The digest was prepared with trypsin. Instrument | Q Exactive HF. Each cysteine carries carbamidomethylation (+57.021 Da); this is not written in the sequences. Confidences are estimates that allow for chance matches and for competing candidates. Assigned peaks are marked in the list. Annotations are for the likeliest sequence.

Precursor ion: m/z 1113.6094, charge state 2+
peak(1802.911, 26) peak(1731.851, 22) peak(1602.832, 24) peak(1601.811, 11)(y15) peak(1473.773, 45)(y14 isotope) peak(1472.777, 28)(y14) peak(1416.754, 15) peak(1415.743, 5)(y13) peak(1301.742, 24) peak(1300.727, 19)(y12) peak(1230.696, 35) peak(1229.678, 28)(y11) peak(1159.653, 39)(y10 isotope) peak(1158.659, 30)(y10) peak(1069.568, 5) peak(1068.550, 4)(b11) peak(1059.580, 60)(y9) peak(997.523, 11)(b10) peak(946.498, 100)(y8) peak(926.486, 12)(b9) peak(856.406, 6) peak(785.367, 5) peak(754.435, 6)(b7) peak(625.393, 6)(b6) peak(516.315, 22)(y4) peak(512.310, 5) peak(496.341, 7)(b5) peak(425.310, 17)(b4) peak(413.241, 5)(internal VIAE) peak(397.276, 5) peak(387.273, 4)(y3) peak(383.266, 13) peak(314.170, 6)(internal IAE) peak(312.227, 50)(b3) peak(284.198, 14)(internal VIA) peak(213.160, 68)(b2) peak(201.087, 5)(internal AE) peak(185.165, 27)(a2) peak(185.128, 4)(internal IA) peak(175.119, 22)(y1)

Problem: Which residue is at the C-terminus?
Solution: Arginine, i.e. R.

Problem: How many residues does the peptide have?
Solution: Its length is 21 residues.

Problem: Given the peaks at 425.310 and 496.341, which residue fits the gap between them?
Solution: The spacing of 71.031 matches alanine (A), whose residue mass is 71.037.

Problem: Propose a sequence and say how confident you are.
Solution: VIVIAEEGDAAVLPFADEVIR
Est. probability: 0.99

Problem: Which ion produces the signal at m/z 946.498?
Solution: mz=946.498; ion=y8; description=the last 8 residues (PFADEVIR), charge 1+

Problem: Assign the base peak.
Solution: m/z 946.498 is identified as y8, representing the last 8 residues (PFADEVIR), charge 1+.